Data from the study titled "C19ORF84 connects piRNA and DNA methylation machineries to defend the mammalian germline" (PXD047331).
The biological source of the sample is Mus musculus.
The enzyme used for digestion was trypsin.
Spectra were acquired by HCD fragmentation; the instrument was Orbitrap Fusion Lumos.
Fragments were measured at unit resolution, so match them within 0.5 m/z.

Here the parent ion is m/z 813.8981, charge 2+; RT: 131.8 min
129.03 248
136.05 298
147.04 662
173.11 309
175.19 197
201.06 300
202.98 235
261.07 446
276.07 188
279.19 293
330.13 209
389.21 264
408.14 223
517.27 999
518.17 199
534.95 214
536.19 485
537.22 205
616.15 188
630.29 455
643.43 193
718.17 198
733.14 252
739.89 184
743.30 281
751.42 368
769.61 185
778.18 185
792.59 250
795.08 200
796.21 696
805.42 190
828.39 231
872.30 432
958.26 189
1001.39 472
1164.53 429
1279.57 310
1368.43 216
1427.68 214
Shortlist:
1) VTFDYEELLPTGDK	very strong, 99%
Modifications: none | Chemical formula: C74H111N15O26 | Precursor mass error: -0.5 ppm | Intensity explained: 46% | Cleavages seen: 9 of 13 | Species: Mus musculus | Residues whose order the peaks leave open: V1-T2, P10-D13
Interpreted peaks: 129.03 is y1-H2O, 136.05 is imm(Y), 147.04 is y1, 173.11 is a2, 201.06 is b2, 330.13 is b3-H2O, 517.27 is y5, 518.17 is y5+i, 630.29 is y6, 743.30 is y7, 872.30 is y8, 1001.39 is y9, 1164.53 is y10, 1279.57 is y11